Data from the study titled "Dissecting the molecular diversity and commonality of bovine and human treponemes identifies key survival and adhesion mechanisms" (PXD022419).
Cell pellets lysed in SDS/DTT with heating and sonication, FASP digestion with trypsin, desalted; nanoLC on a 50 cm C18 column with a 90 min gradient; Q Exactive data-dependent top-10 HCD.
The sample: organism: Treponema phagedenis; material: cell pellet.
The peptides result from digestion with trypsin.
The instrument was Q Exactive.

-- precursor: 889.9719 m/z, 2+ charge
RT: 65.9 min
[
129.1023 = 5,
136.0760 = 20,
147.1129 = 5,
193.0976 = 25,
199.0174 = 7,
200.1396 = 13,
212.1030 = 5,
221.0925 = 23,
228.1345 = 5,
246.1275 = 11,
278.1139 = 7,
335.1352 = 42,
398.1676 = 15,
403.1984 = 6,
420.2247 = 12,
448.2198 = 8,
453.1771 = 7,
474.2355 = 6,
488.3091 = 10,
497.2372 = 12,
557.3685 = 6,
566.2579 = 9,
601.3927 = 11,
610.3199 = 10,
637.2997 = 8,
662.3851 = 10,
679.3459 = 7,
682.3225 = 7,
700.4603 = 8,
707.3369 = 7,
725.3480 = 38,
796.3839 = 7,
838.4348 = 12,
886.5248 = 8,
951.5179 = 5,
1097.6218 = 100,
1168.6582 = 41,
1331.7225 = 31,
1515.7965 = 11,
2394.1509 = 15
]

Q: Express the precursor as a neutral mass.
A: 1777.929 Da. Working: subtract the proton mass 1.00728 from the m/z, then multiply by 2.

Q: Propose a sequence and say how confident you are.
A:
* GYNIYAPNGEVLDIIK (firm, 99%)

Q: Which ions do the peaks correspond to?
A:
y1	147.1129
y4	488.3091
y5	601.3927
y6	700.4603
y8	886.5248
y10	1097.6218
y11	1168.6582
y12	1331.7225
b2	221.0925
b3	335.1352
b4	448.2198
b6	682.3225
y1-H2O	129.1023
a2	193.0976
a4	420.2247
int NI-CO	200.1396
int PN	212.1030
int NI	228.1345
int YN	278.1139
int PNGE	398.1676
int PNGEV	497.2372
int PNGEVL	610.3199
Imm-Y	136.0760

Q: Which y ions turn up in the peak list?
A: y1, y4, y5, y6, y8, y10, y11 and y12.

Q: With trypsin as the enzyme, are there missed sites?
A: Count: 0.

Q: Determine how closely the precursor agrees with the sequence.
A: We calculate m/z 889.9698, so the error is +2.4 ppm.